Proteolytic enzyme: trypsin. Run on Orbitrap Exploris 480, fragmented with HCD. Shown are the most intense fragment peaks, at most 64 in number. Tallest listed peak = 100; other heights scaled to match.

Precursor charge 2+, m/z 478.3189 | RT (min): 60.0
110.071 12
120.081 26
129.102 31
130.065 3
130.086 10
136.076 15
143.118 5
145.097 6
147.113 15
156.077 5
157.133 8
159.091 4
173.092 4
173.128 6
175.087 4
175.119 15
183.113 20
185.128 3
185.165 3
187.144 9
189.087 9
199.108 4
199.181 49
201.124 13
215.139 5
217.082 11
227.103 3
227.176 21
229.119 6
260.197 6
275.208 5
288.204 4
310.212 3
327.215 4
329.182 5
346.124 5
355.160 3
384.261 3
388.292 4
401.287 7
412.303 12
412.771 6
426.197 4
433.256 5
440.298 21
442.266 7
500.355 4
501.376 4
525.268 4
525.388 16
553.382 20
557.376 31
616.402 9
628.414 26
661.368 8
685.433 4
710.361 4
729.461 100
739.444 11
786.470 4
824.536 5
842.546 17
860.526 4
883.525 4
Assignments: 175.119 = y(1), 288.204 = y(2), 401.287 = y(3), 500.355 = y(4), 557.376 = y(5), 628.414 = y(6), 729.461 = y(7), 842.546 = y(8), 227.176 = b(2), 384.261 = y(3)-17, 824.536 = y(8)-18, 412.771 = y(8)-18^2, 310.212 = b(3)-18, 199.181 = a(2), 145.097 = internal TA-28, 173.092 = internal TA, 187.144 = internal LT-28, 215.139 = internal LT, 329.182 = internal TAGV
Sequences that fit:
1) ILTAGVILR	0.99
Calculated mass: 954.6226 Da
Matched intensity: 45%
Bond coverage: 8 of 8
Measured neutral mass: 954.623 Da
Stretches of unproven order: none